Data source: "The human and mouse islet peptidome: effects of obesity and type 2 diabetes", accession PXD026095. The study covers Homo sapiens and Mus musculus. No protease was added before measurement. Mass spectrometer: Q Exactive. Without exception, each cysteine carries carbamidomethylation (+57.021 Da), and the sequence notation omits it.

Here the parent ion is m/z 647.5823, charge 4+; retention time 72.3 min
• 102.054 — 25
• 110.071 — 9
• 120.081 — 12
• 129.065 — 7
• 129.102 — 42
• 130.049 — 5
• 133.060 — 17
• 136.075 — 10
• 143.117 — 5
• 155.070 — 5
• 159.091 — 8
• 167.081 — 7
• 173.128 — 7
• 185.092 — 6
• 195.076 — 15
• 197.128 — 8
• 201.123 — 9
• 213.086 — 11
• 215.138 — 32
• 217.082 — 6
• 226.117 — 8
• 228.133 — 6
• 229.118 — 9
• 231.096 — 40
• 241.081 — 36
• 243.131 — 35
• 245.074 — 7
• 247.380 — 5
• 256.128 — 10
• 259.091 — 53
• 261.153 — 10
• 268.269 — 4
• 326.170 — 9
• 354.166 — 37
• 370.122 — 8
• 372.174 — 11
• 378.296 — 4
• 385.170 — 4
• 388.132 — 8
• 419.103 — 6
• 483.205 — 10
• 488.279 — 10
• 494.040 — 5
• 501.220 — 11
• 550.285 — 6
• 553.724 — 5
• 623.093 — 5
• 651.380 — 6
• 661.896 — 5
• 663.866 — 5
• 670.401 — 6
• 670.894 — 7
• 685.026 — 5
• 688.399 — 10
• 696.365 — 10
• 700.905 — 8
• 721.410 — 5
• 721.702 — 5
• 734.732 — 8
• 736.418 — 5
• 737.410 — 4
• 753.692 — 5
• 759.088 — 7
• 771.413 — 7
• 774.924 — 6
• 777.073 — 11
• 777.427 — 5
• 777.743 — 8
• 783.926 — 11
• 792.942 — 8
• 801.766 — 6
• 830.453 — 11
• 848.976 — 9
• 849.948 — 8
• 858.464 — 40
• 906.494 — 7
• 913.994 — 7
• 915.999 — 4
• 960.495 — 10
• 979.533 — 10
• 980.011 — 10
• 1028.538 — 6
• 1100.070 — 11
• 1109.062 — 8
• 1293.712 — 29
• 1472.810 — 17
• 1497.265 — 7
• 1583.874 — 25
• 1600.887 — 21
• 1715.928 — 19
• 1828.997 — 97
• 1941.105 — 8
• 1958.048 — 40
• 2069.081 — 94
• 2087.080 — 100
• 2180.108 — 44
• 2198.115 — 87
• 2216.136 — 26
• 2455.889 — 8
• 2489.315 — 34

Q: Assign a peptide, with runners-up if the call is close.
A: EELEEELDEAVERSLKSILNKN, almost certain

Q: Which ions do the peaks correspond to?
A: a1 (102.054), y1 (133.060), int SL-CO (173.128), int SL (201.123), int EL-CO (215.138), int DE-CO (217.082), int LN (228.133), int LD (229.118), a2 (231.096), b2-H2O (241.081), int EL (243.131), int DE (245.074), b2 (259.091), y2 (261.153), b3-H2O (354.166), int EEE-H2O (370.122), b3 (372.174), int EEE (388.132), b4-H2O (483.205), y4 (488.279), b4 (501.220), y11++ (651.380), y6 (688.399), y18+++ (696.365), y12++ (700.905), y13++ (736.418), y20+++ (777.073), y15-NH3++ (849.948), y15++ (858.464), y16-NH3++ (906.494), y17++ (979.533), y19-NH3++ (1100.070), y14-NH3 (1583.874), y14 (1600.887), y15 (1715.928), y16 (1828.997), y17 (1958.048), y18-H2O (2069.081), y18 (2087.080), y19-H2O (2198.115), y19 (2216.136)